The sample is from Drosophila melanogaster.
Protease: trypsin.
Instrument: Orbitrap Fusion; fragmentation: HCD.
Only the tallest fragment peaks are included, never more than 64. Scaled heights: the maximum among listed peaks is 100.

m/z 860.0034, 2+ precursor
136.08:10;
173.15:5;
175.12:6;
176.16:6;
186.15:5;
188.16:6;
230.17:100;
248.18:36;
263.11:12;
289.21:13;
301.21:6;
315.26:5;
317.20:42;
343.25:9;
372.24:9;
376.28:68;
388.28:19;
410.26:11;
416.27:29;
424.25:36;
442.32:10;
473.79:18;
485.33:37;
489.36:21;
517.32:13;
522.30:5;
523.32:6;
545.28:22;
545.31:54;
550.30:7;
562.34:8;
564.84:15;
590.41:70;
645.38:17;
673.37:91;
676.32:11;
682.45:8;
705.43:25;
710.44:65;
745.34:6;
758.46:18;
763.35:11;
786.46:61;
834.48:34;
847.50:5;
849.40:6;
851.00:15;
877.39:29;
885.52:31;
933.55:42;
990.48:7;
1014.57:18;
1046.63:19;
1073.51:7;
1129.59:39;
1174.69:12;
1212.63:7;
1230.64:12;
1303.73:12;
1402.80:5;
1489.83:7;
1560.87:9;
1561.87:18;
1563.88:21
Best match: [TMT6plex]-SVEQIVEDTLK[TMT6plex] [99%]
Chemical formula: C70[13C]8H133N15[15N]2O25
Calculated monoisotopic mass: 1717.9868 Da
Mass error: +3.2 ppm
Source protein: Ankyrin 2, isoform U (Ank2, M9MRX4)
Protein positions: 10864-10874
Species: Drosophila melanogaster
Neutral mass: 1717.992 Da
Stretches of unproven order: none
Interpreted peaks:
mz,ion
230.17,cleaved tag
289.21,a1
317.20,b1
376.28,y1
388.28,a2
416.27,b2
489.36,y2
517.32,a3
545.31,b3
590.41,y3
645.38,a4
673.37,b4
705.43,y4
758.46,a5
786.46,b5
834.48,y5
851.00,precursor-18^2
885.52,b6
933.55,y6
1014.57,b7
1046.63,y7
1129.59,b8
1174.69,y8
1212.63,b9-18
1230.64,b9
1303.73,y9
1402.80,y10